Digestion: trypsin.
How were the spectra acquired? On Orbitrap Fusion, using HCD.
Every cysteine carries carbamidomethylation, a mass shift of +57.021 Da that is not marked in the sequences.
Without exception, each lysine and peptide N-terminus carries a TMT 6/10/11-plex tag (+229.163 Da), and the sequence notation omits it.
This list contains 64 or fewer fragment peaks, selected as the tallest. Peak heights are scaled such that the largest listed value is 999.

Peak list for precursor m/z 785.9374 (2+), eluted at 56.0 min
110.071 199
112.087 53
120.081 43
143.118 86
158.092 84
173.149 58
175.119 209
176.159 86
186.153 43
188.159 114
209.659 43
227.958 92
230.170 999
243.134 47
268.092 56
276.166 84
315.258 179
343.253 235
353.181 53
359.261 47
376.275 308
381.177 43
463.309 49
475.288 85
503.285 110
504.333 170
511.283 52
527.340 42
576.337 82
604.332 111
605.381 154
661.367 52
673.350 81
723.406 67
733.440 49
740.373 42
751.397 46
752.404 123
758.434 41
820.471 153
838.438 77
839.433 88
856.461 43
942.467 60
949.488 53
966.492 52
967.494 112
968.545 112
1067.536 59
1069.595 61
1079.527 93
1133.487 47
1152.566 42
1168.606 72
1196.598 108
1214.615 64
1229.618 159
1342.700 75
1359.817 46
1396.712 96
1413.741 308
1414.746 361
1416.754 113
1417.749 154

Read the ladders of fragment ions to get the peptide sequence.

Precursor: m/z 785.9374; charge: 2+; neutral mass: 1569.860 Da.

y series | from C-terminus | start H2O + H+ (19.018):
y1 376.275: +357.257 = K(+229.16)
y2 504.333: +128.058 = Q
y3 605.381: +101.048 = T
y4 733.440: +128.059 = Q
y5 820.471: +87.031 = S
Subtracting the last y ion from MH+: 750.40 = a gap that this step does not resolve

b ladder, starting at 1.007 for a proton, read from the N-terminus:
b1 343.253: +342.246 = L/I with the terminal +229.16
b2 503.285: +160.032 = C(+57.02)
b3 604.332: +101.047 = T
b4 751.397: +147.065 = F
b5 838.438: +87.041 = S
b6 966.492: +128.054 = Q
b7 1067.536: +101.044 = T
MH+ less water exceeds the last b ion by 485.32, corresponding to tentatively K(+229.16) + Q, order unknown

The assignment is LCTFSQTQK, and calculation gives its mass as 1569.859 Da. The steps do not tell L from I, so the letters chosen there are not shown by the ladders.

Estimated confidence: firm, 99%
Fragment assignments:
ion	m/z
imm F	120.081
tag ion	230.170
a1	315.258
b1	343.253
y1	376.275
a2	475.288
b2	503.285
y2	504.333
a3	576.337
b3	604.332
y3	605.381
a4	723.406
y4	733.440
b4	751.397
y5	820.471
b5	838.438
b6	966.492
b7	1067.536